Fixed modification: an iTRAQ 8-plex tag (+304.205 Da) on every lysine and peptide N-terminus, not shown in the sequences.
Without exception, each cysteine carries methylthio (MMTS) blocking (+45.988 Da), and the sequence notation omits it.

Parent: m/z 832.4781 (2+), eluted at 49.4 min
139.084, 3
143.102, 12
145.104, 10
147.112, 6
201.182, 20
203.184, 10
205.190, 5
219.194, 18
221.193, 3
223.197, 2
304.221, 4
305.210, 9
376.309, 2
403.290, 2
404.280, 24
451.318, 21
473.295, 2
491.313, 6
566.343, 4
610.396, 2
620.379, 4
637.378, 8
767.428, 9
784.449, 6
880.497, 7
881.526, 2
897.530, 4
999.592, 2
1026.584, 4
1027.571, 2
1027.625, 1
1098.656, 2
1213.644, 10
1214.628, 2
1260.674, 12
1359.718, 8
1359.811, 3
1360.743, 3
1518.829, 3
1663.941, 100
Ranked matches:
#1 VSFELFADK | 0.99
Modified residues: only the fixed ones
Formula: C64[13C]14H122N16[15N]2O21
Precursor error: -1.6 ppm
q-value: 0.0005
Residues the ladder does not order: none
Ions assigned:
305.210 intact tag
404.280 b1
451.318 y1
473.295 b2-H2O
491.313 b2
566.343 y2
620.379 b3-H2O
637.378 y3
767.428 b4
784.449 y4
880.497 b5
897.530 y5
1026.584 y6
1027.571 b6
1213.644 b8
1260.674 y8
1663.941 precursor

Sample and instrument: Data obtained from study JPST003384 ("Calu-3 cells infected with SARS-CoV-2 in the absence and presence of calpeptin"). Sample from Homo sapiens. Conditions of this sample: strain: Calu-3; material: cells. Proteins were proteolysed with trypsin. Instrument = TripleTOF 5600.